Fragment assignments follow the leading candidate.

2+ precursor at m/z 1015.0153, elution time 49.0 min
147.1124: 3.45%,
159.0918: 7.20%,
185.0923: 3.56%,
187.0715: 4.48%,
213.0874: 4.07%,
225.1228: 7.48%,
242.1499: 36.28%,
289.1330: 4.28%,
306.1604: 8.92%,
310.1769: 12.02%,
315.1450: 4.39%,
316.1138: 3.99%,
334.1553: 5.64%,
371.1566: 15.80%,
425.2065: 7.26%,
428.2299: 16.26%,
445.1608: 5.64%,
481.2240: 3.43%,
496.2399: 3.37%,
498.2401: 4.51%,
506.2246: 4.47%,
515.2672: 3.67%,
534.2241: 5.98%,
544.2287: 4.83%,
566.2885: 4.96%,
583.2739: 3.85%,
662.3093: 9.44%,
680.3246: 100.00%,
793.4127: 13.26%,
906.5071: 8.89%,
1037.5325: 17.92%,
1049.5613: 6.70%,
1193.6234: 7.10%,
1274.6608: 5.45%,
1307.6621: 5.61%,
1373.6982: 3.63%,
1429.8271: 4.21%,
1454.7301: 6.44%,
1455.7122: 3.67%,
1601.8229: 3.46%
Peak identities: 680.3246: y6+ | 242.1499: b2+ | 1037.5325: y9+ | 428.2299: b3+ | 371.1566: internal PSAD | 793.4127: y7+ | 310.1769: y2+ | 662.3093: y6-H2O+ | 306.1604: internal WF-CO | 906.5071: y8+ | 225.1228: b2-NH3+ | 425.2065: y3+ | 159.0918: imm W | 1193.6234: y11+ | 1454.7301: y13+ | 334.1553: internal WF | 1307.6621: y12+ | 187.0715: internal AD | 315.1450: internal QW | 583.2739: y5+ | 185.0923: internal PS | 1601.8229: y14+ | 147.1124: y1+ | 481.2240: internal WFF | 496.2399: y4+
Possible identities:
#1 IQWFFNGVMLIPSADYK	99%
Modified residues: none
Formula: C98H141N21O24S
Precursor error: -0.9 ppm
Intensity explained: 82%
Neutral mass: 2028.016 Da
Stretches of unproven order: I1-Q2, G7-V8

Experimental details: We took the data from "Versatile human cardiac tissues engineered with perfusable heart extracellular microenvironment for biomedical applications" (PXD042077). The biological source of the sample is Sus scrofa domesticus. Porcine hearts decellularized and processed to ECM hydrogel; bottom-up proteomics digestion; LC-MS/MS on Q Exactive HF. The sample: material: decellularized heart extracellular matrix hydrogel. Protease: trypsin. Instrument: Q Exactive HF (fragmentation by HCD).